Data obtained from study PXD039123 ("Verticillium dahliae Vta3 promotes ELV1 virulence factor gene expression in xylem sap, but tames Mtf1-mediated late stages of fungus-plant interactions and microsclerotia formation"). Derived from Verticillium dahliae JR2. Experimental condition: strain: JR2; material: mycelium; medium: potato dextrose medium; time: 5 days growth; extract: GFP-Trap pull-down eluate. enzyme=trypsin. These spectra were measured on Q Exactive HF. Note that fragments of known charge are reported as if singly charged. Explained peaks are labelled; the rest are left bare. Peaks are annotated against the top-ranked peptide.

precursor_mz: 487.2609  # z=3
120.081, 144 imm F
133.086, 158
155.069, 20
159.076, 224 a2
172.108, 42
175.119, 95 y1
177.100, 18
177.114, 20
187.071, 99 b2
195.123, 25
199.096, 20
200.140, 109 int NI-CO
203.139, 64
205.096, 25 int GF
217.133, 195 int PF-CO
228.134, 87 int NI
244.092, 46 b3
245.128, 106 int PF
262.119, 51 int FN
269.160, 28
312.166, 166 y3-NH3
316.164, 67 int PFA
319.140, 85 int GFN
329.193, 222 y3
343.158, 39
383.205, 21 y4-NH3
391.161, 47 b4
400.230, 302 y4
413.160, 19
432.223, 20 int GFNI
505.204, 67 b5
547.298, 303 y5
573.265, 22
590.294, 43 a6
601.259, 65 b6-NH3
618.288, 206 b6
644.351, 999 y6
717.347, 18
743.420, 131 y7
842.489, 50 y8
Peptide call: DAGFNIVVPFAPGR
Posterior probability: 0.99
Mods: none
Chemical formula: C68H102N18O18
Mass error: -0.7 ppm
Bonds covered: 11 of 13
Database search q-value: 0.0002
Protein: Catalase-peroxidase (katG, A0AA44WD45)
Organism: Verticillium dahliae
Neutral mass: 1458.761 Da
Stretches of unproven order: D1-A2, P12-G13